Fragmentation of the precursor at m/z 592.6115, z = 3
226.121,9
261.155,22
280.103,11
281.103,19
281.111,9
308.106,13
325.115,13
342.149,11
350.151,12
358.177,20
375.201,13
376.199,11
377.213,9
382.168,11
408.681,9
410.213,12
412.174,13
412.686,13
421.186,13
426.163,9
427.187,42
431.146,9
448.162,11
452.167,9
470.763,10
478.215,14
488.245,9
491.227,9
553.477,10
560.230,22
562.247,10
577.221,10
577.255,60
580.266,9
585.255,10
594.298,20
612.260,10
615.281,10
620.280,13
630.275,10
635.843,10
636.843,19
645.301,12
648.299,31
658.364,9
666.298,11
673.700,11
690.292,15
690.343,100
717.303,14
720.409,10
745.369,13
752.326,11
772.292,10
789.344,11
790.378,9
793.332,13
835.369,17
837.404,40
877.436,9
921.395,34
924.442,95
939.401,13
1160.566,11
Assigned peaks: y2 = 261.155 | b2 = 308.106 | y3-NH3 = 358.177 | y3 = 375.201 | b3 = 421.186 | b4 = 478.215 | y5-NH3 = 560.230 | y5 = 577.255 | b6 = 666.298 | y6 = 690.343 | y7 = 837.404 | b8-H2O = 921.395 | y8 = 924.442 | b8 = 939.401
What it could be:
#1 C[Carbamidomethyl]FIGSTWSFISN[Deamidated]NNK	65%
#2 C[Carbamidomethyl]FIGSTWSFISNN[Deamidated]NK	20%
The fragments leave the site open.
Source protein: Lipocalin-like domain-containing protein (SAMN05444388_103242, A0A1M5KWN4) | Protein positions: 71-85

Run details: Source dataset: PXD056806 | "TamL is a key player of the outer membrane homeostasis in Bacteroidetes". The sample was taken from Flavobacterium johnsoniae. Sample details: medium: CYE medium. Proteins were digested with trypsin. Data acquired on timsTOF Pro.